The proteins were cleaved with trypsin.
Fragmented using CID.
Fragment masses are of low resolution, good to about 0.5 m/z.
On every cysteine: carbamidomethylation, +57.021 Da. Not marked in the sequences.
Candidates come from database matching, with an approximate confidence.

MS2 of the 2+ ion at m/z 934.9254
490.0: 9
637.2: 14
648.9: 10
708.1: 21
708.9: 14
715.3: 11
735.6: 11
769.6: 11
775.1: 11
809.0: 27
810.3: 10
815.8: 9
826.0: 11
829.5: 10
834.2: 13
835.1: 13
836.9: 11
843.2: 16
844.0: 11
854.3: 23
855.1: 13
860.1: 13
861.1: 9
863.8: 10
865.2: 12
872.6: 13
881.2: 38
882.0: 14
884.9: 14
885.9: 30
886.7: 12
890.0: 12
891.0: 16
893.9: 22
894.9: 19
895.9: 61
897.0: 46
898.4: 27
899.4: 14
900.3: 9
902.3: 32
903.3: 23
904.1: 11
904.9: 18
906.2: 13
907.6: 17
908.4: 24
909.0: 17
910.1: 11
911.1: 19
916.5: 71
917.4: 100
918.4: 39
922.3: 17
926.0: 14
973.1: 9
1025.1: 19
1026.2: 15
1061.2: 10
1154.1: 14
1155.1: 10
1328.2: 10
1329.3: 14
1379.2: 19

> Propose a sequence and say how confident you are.
1) ALQLDSSEESTAM(ox)DVEK | very strong

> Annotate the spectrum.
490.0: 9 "y4"
637.2: 14 "y5"
648.9: 10 "none"
708.1: 21 "y6"
708.9: 14 "none"
715.3: 11 "none"
735.6: 11 "none"
769.6: 11 "none"
775.1: 11 "none"
809.0: 27 "y7"
810.3: 10 "none"
815.8: 9 "none"
826.0: 11 "none"
829.5: 10 "none"
834.2: 13 "none"
835.1: 13 "none"
836.9: 11 "none"
843.2: 16 "none"
844.0: 11 "none"
854.3: 23 "none"
855.1: 13 "none"
860.1: 13 "none"
861.1: 9 "none"
863.8: 10 "none"
865.2: 12 "none"
872.6: 13 "none"
881.2: 38 "none"
882.0: 14 "none"
884.9: 14 "none"
885.9: 30 "none"
886.7: 12 "none"
890.0: 12 "none"
891.0: 16 "none"
893.9: 22 "none"
894.9: 19 "none"
895.9: 61 "none"
897.0: 46 "none"
898.4: 27 "none"
899.4: 14 "none"
900.3: 9 "none"
902.3: 32 "none"
903.3: 23 "none"
904.1: 11 "none"
904.9: 18 "none"
906.2: 13 "none"
907.6: 17 "none"
908.4: 24 "none"
909.0: 17 "none"
910.1: 11 "none"
911.1: 19 "none"
916.5: 71 "none"
917.4: 100 "none"
918.4: 39 "none"
922.3: 17 "none"
926.0: 14 "p-H2O^2"
973.1: 9 "b9"
1025.1: 19 "y9"
1026.2: 15 "y9 iso1"
1061.2: 10 "none"
1154.1: 14 "y10"
1155.1: 10 "y10 iso1"
1328.2: 10 "y12"
1329.3: 14 "none"
1379.2: 19 "b13"